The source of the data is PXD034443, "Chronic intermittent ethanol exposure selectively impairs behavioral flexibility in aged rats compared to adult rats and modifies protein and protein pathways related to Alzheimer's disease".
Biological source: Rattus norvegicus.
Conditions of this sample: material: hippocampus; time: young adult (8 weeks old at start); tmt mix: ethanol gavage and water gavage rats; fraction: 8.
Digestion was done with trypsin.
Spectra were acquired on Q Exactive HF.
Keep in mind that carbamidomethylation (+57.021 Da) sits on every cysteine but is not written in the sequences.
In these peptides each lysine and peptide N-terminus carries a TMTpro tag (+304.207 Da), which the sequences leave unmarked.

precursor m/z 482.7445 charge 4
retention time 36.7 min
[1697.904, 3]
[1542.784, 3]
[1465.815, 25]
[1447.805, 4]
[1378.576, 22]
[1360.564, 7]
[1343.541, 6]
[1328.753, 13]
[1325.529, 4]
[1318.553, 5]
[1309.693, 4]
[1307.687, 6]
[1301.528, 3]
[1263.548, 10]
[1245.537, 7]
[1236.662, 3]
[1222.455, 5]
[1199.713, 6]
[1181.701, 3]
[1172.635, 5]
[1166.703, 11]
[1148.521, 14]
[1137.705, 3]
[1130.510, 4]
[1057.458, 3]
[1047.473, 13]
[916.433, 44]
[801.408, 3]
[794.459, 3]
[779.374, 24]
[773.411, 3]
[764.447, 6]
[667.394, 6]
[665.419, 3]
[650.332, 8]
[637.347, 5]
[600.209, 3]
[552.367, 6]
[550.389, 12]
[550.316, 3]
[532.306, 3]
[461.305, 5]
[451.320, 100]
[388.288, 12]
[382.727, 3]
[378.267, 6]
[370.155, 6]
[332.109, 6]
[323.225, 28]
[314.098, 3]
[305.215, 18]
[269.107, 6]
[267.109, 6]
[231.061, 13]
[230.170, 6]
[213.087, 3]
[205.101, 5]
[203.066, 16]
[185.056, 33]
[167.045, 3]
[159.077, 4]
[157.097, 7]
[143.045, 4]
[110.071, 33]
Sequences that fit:
#1 DDTMHETEDVK (prob. 0.90)
Mods: only the fixed ones
Formula: C68[13C]14H132N16[15N]4O30S
Calculated mass: 1926.9490 Da
Mass error: -0.1 ppm
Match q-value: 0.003
Precursor neutral mass: 1926.949 Da
Fragment assignments: 110.07 immonium H, 305.22 tag ion, 370.16 internal-TMH, 451.32 y1, 550.39 y2, 665.42 y3, 794.46 y4, 1245.54 b8-H2O, 1263.55 b8, 1360.56 b9-H2O, 1378.58 b9